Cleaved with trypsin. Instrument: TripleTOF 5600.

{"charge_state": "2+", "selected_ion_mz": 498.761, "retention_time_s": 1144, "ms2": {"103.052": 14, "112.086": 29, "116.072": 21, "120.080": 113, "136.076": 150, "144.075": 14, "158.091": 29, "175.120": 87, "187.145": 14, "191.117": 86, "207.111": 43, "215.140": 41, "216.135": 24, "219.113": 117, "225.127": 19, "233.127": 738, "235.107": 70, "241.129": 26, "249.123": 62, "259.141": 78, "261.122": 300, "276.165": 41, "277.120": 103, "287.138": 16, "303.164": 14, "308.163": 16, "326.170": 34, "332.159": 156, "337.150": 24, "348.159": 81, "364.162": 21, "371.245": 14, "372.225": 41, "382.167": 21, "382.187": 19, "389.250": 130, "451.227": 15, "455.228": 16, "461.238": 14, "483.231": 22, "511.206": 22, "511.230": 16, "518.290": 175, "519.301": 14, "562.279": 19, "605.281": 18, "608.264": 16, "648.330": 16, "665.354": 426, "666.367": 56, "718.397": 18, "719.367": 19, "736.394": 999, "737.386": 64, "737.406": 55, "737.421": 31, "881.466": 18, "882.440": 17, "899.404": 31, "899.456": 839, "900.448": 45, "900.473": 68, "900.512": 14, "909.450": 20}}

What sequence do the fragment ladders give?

Precursor m/z = 498.761, charge = 2+, neutral mass = 995.507 Da.

y series | from C-terminus | start H2O + H+ (19.018):
y1 175.120: +156.102 = R
y2 276.165: +101.045 = T
y3 389.250: +113.085 = L/I
y4 518.290: +129.040 = E
y5 665.354: +147.064 = F
y6 736.394: +71.040 = A
y7 899.456: +163.062 = Y
Last y -> MH+ (whole peptide): 97.06 = P

From a start of one proton (1.007), the b ions read from the N-terminal end:
b2 261.122: +260.115 = maybe L/I + M(+15.99), or P + Y; order not shown
b3 332.159: +71.037 = A
b5 608.264: +276.105 = maybe E + F; order not shown
Last b -> MH+ - H2O (whole peptide): 370.24 = a gap, left open

The matched peptide reads PYAFEITR and has a calculated mass of 995.508 Da. Note that the steps do not separate L from I.

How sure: 99%
Fragment ions: 175.120: y1 | 276.165: y2 | 389.250: y3 | 518.290: y4 | 665.354: y5 | 736.394: y6 | 899.456: y7 | 261.122: b2 | 332.159: b3 | 608.264: b5 | 158.091: y1-NH3 | 259.141: y2-NH3 | 371.245: y3-H2O | 372.225: y3-NH3 | 648.330: y5-NH3 | 718.397: y6-H2O | 719.367: y6-NH3 | 882.440: y7-NH3 | 233.127: a2 | 187.145: internal IT-CO | 191.117: internal AF-CO | 207.111: internal YA-CO | 215.140: internal IT | 219.113: internal AF | 235.107: internal YA | 249.123: internal FE-CO | 277.120: internal FE | 348.159: internal AFE | 382.167: internal YAF | 461.238: internal AFEI | 112.086: Imm-R-NH3 | 120.080: Imm-F | 136.076: Imm-Y | 519.301: y4 M+1 | 666.367: y5 M+1 | 737.386: y6 M+1 | 737.406: y6 M+1 | 900.448: y7 M+1 | 900.473: y7 M+1